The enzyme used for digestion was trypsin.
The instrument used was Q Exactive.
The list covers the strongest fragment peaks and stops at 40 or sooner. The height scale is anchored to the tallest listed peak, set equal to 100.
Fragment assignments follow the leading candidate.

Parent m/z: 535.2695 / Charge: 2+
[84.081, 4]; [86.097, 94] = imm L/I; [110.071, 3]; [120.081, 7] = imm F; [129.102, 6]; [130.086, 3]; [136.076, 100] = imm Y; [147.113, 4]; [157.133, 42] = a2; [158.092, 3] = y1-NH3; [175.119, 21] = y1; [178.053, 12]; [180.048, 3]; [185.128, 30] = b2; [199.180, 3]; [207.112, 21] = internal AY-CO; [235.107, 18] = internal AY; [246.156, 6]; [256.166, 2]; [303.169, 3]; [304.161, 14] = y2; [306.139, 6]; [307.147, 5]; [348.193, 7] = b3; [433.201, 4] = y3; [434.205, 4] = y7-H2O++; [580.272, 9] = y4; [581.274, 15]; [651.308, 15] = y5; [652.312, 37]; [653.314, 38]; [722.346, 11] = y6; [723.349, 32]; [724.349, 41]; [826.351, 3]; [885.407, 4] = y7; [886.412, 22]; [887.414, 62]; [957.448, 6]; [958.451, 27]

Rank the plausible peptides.
LAYAAFEER (99%)

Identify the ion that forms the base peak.
m/z 136.076 corresponds to imm Y, i.e. the immonium ion of tyrosine.